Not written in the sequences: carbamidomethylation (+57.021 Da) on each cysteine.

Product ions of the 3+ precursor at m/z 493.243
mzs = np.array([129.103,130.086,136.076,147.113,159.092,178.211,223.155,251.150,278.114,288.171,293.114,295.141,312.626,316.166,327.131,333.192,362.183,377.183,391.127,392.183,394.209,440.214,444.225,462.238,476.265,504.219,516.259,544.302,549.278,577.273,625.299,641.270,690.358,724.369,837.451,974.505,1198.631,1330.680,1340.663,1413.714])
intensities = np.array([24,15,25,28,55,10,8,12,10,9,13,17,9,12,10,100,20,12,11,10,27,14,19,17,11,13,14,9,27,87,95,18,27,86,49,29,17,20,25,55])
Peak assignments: 129.103 -> y1-H2O, 130.086 -> y1-NH3, 136.076 -> Y immonium, 147.113 -> y1, 159.092 -> W immonium, 223.155 -> int LH-CO, 251.150 -> int LH, 293.114 -> int YE, 312.626 -> b5-NH3++, 316.166 -> y2-NH3, 327.131 -> b3-CH4SO, 333.192 -> y2, 391.127 -> b3, 392.183 -> int VYE, 440.214 -> b4-CH4SO, 444.225 -> y3-H2O, 462.238 -> y3, 544.302 -> y8++, 577.273 -> b5-CH4SO, 625.299 -> y4, 641.270 -> b5, 690.358 -> b6-CH4SO, 724.369 -> y5, 837.451 -> y6, 974.505 -> y7, 1198.631 -> y9-NH3, 1330.680 -> y10
Call: M(ox)DQLHIVYEWK (almost certain)
Mods: oxidation on M1
Calculated monoisotopic mass: 1476.7071 Da
Share of listed intensity explained: 77%
Cleavages seen: 9 of 10
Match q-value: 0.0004
Residues the ladder does not order: D2-Q3

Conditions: Species in the dataset: Spodoptera frugiperda and Trichoplusia ni. The sample: strain: High Five; material: cells; extract: tryptic peptides, high pH reversed-phase prefractionated; method: MaxQuant Andromeda peak list, HCD FTMS. Proteolytic enzyme: trypsin. Multiply charged fragments may be listed at their singly charged m/z, since the data were charge-deconvoluted.